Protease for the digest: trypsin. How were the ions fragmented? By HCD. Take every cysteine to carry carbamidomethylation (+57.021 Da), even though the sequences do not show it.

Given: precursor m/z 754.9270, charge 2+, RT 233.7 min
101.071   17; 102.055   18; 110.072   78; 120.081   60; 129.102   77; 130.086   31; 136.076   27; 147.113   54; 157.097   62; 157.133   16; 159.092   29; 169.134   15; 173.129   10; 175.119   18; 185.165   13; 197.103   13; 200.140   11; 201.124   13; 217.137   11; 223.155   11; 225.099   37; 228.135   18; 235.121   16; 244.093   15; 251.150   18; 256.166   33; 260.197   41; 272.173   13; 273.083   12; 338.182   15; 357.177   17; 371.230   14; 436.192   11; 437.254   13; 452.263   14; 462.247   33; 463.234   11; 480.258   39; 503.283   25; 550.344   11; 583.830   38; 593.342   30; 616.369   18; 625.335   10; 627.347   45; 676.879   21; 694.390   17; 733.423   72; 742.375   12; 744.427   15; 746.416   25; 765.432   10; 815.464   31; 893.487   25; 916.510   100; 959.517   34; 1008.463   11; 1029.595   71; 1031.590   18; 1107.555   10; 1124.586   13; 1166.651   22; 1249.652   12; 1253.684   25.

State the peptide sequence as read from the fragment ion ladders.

With a charge of 2+, the precursor at m/z 754.9270 amounts to 1507.839 Da as a neutral molecule.

Starting from water plus a proton (19.018), the y series reads from the C-terminus:
y1 147.113: +128.095 = K
y2 260.197: +113.084 = L/I
y4 503.283: +243.086 = possibly D + Q, or E + N, or G + W (order not shown)
y5 616.369: +113.086 = L/I
y6 744.427: +128.058 = Q
y7 815.464: +71.037 = A
y8 916.510: +101.046 = T
y9 1029.595: +113.085 = L/I
y10 1166.651: +137.056 = H
y11 1253.684: +87.033 = S
MH+ - last y ion: 255.16 = possibly R + V (order not shown)

Reading from the N-terminal end, the b series starts at a proton (1.007):
b? 157.097: +156.090 = possibly R, or G + V (order not shown)
b? 256.166: +99.069 = V
b? 480.258: +224.092 = possibly H + S (order not shown)
b? 593.342: +113.084 = L/I
b? 694.390: +101.048 = T
b? 765.432: +71.042 = A
b? 893.487: +128.055 = Q
b? 1249.652: +356.165 = a stretch of undetermined residues
Gap from the last b ion to MH+ - H2O: 241.18 = possibly K + L/I (order not shown)

Partial sequence: [gap 156.090]VSHLTAQL[gap 243.086]LK. Each L may be isoleucine.

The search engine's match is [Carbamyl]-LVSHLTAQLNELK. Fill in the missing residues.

156.090 Da is [Carbamyl]-L, whose residues add up to 156.090.
243.086 Da is NE, whose residues add up to 243.086.
Peptide mass: 1507.836 Da (calculated).

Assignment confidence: confident, 99%
Interpreted peaks: imm Q = 101.071, imm E = 102.055, imm H = 110.072, a1+ = 129.102, y1-NH3+ = 130.086, y1+ = 147.113, b1+ = 157.097, int. SH-CO = 197.103, int. LN-CO = 200.140, int. HL-CO = 223.155, int. SH = 225.099, int. LN = 228.135, int. NE = 244.093, int. HL = 251.150, b2+ = 256.166, y2+ = 260.197, int. SHL = 338.182, int. LNE = 357.177, y3-H2O+ = 371.230, int. VSHL = 437.254, a4+ = 452.263, b4-H2O+ = 462.247, b4+ = 480.258, y4+ = 503.283, y10++ = 583.830, b5+ = 593.342, y5+ = 616.369, b11++ = 625.335, y11++ = 627.347, y12++ = 676.879, b6+ = 694.390, y6+ = 744.427, p-NH3++ = 746.416, b7+ = 765.432, y7+ = 815.464, b8+ = 893.487, y8+ = 916.510, y9+ = 1029.595, y10+ = 1166.651, b11+ = 1249.652, y11+ = 1253.684